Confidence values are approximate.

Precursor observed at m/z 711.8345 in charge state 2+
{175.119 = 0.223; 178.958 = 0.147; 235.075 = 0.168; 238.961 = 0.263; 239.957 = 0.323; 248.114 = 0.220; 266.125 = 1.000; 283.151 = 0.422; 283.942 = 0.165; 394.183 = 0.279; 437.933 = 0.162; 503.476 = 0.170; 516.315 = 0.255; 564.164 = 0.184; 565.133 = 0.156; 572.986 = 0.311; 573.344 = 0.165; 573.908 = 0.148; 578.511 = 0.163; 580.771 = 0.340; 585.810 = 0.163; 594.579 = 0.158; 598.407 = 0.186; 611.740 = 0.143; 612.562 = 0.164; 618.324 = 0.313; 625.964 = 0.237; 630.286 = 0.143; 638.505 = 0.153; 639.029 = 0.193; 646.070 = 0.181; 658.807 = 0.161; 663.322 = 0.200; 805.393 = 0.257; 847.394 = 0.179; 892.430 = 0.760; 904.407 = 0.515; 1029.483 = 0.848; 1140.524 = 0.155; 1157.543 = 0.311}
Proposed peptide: AGHQHSAASWGTGR
Reliability: very high, 99%
Modified residues: none
Chemical formula: C59H87N23O19
Calculated monoisotopic mass: 1421.6549 Da
Bond coverage: 6 of 13
Protein: Ras2 (PTSG_04610, F2U7X6)
Organism: Salpingoeca rosetta
Observed mass: 1421.654 Da
Residues the ladder does not order: A1-H3, S9-G13
Annotated peaks:
175.119  y1
663.322  y6
805.393  y8
892.430  y9
1029.483  y10
1157.543  y11
266.125  b3
394.183  b4
1140.524  y11-NH3
248.114  b3-H2O

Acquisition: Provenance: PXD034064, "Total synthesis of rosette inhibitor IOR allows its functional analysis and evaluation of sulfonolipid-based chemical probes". Digestion protease: trypsin.